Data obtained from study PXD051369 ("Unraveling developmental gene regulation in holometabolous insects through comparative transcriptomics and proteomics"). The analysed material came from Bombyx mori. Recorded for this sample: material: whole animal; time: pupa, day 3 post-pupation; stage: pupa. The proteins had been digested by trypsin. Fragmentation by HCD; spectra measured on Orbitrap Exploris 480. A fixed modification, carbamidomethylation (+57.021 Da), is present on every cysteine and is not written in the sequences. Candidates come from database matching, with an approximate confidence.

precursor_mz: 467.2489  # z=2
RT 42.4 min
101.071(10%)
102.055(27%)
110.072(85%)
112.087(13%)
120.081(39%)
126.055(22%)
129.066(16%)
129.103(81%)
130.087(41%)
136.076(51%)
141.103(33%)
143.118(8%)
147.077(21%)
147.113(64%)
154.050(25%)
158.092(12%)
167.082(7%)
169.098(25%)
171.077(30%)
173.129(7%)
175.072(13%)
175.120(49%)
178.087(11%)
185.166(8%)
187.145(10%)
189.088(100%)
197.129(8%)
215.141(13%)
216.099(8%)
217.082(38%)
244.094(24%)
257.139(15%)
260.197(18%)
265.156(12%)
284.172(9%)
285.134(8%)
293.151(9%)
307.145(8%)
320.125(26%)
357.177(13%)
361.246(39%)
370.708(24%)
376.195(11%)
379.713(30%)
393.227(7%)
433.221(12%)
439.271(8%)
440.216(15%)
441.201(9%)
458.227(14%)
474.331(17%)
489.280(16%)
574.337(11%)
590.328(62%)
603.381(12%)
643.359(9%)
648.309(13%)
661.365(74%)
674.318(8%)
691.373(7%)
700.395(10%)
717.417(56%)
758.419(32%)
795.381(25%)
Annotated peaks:
mz,ion
189.088,a2
129.103,y1-H2O
147.113,y1
717.417,y6
130.087,y1-NH3
361.246,y3
217.082,b2
102.055,imm E
260.197,y2
474.331,y4
458.227,internal NEIT
357.177,internal NEI
700.395,y6-NH3
Peptide: SENEITLK
Confidence: very high, 99%
PTMs: none; Calculated mass: 932.4815 Da; Mass error: +1.9 ppm; Intensity explained: 34%; Backbone bonds with an ion: 5 of 7